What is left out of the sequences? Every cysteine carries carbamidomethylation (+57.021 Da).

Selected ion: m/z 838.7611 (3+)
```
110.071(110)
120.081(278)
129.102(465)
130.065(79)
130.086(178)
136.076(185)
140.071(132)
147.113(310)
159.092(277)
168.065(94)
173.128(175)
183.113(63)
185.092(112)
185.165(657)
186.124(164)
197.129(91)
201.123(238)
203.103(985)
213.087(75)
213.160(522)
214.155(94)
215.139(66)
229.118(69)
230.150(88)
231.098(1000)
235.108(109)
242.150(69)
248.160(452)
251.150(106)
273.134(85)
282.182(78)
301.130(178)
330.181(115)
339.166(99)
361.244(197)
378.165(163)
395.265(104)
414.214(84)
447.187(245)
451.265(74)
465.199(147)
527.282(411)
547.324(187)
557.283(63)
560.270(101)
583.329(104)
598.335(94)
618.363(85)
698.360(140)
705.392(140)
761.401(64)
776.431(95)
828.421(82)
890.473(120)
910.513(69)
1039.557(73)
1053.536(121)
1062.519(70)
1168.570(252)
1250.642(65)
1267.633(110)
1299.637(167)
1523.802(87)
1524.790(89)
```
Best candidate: TEFSIIHYAGKVDYNASAWLTK
Conf.: almost certain
Formula: C117H172N28O34
Bond coverage: 16 of 21
Measured neutral mass: 2513.261 Da
Peak identities:
* 147.113 = y1
* 248.160 = y2
* 361.244 = y3
* 547.324 = y4
* 618.363 = y5
* 705.392 = y6
* 776.431 = y7
* 890.473 = y8
* 1053.536 = y9
* 1168.570 = y10
* 1267.633 = y11
* 231.098 = b2
* 378.165 = b3
* 465.199 = b4
* 828.421 = b7
* 1062.519 = b9
* 129.102 = y1-H2O
* 130.086 = y1-NH3
* 230.150 = y2-H2O
* 213.087 = b2-H2O
* 447.187 = b4-H2O
* 203.103 = a2
* 173.128 = SI-CO internal
* 183.113 = SI-H2O internal
* 186.124 = GK internal
* 197.129 = LT-H2O internal
* 201.123 = SI internal
* 215.139 = LT internal
* 235.108 = FS internal
* 251.150 = IH internal
* 273.134 = HY-CO internal
* 301.130 = HY internal
* 414.214 = IHY internal
* 451.265 = SIIH internal
* 110.071 = immonium H
* 120.081 = immonium F
* 136.076 = immonium Y
* 159.092 = immonium W
Probably mixed in: VLVTVEEDDTIMEELVDNHGKK (3+, m/z 838.42): b2 213.160, y5 583.329, y6 698.360, y8 910.513, y9 1039.557, y11 1299.637

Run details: The sample comes from Homo sapiens. Sample conditions: clinical group: histologically normal; time: adult; material: rectum; extract: basic reversed-phase peptide fractionation; method: basic reversed-phase fractionation, LTQ Orbitrap Elite; fraction: 02. Enzyme used for proteolysis: trypsin. Precursor fragmentation: HCD.